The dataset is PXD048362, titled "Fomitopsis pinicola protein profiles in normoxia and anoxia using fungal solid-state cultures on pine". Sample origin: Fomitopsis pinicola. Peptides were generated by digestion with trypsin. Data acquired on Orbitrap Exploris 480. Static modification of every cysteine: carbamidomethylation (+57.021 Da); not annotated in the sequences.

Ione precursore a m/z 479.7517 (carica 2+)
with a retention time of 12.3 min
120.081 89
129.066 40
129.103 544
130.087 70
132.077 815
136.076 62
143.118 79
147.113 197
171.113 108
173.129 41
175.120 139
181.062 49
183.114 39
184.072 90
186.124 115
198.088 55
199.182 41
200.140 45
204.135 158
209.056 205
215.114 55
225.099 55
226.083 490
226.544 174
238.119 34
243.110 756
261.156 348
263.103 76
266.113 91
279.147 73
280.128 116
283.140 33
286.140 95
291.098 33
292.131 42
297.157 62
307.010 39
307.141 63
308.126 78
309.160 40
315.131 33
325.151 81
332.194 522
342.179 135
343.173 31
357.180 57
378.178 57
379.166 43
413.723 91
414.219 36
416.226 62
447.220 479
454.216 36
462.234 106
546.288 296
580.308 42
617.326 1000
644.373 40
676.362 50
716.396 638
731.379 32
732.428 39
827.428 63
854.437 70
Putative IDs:
1. NQVAVDAGGK - 0.99
Chemical formula: C39H67N13O15
Share of listed intensity explained: 67%
Cleavages seen: 8 of 9
Observed mass: 957.489 Da
Order taken from the database: N1-Q2
Labelled peaks:
120.081 89 (unassigned)
129.066 40 (internal AG)
129.103 544 (y1-H2O+)
130.087 70 (y1-NH3+)
132.077 815 (unassigned)
136.076 62 (unassigned)
143.118 79 (internal VA-CO)
147.113 197 (y1+)
171.113 108 (internal VA)
173.129 41 (unassigned)
175.120 139 (unassigned)
181.062 49 (unassigned)
183.114 39 (unassigned)
184.072 90 (unassigned)
186.124 115 (y2-H2O+)
198.088 55 (unassigned)
199.182 41 (unassigned)
200.140 45 (unassigned)
204.135 158 (y2+)
209.056 205 (unassigned)
215.114 55 (a2+)
225.099 55 (b2-H2O+)
226.083 490 (b2-NH3+)
226.544 174 (unassigned)
238.119 34 (unassigned)
243.110 756 (b2+)
261.156 348 (y3+)
263.103 76 (unassigned)
266.113 91 (unassigned)
279.147 73 (unassigned)
280.128 116 (unassigned)
283.140 33 (unassigned)
286.140 95 (internal AVD)
291.098 33 (unassigned)
292.131 42 (unassigned)
297.157 62 (unassigned)
307.010 39 (unassigned)
307.141 63 (unassigned)
308.126 78 (unassigned)
309.160 40 (unassigned)
315.131 33 (unassigned)
325.151 81 (b3-NH3+)
332.194 522 (y4+)
342.179 135 (b3+)
343.173 31 (unassigned)
357.180 57 (internal AVDA)
378.178 57 (unassigned)
379.166 43 (unassigned)
413.723 91 (y9-H2O++)
414.219 36 (y9-NH3++)
416.226 62 (unassigned)
447.220 479 (y5+)
454.216 36 (unassigned)
462.234 106 (unassigned)
546.288 296 (y6+)
580.308 42 (unassigned)
617.326 1000 (y7+)
644.373 40 (unassigned)
676.362 50 (unassigned)
716.396 638 (y8+)
731.379 32 (unassigned)
732.428 39 (unassigned)
827.428 63 (y9-NH3+)
854.437 70 (unassigned)